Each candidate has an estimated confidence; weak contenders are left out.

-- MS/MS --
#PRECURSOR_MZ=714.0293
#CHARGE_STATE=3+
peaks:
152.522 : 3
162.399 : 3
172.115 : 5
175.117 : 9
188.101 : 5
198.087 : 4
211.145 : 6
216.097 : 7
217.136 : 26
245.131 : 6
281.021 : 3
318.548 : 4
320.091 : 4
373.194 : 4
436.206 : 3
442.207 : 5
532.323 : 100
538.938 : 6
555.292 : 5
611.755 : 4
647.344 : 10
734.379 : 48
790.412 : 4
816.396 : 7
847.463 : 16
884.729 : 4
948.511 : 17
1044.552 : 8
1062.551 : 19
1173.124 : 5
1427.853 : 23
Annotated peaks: 175.117 (y_1), 188.101 (int QS-CO), 198.087 (int QS-H2O), 216.097 (int QS), 217.136 (a_2), 245.131 (b_2), 442.207 (b_4-H2O), 532.323 (y_4), 555.292 (b_5-H2O), 647.344 (y_5), 734.379 (y_6), 816.396 (b_7), 847.463 (y_7), 948.511 (y_8), 1044.552 (y_9-H2O), 1062.551 (y_9)
Potential peptides: {"MIQSIENVYNTISDPFLR": "very strong, 99%"}
Molecular formula: C95H150N24O30S; Calculated monoisotopic mass: 2139.0670 Da; Error: -0.5 ppm; Backbone bonds with an ion: 9 of 17; Precursor neutral mass: 2139.066 Da

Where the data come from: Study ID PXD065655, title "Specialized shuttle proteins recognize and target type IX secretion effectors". Species sampled: Flavobacterium johnsoniae. Conditions of this sample: strain: CJ1827 (streptomycin-resistant derivative of ATCC 17061); material: cell lysate; medium: Casitone Yeast Extract (CYE); extract: anti-GFP co-immunoprecipitation after DSSO cross-linking. The proteins underwent trypsin digestion. Which instrument? Q Exactive Plus. Peaks come from MaxQuant's processed lists, in which most multiply charged fragments are given as 1+.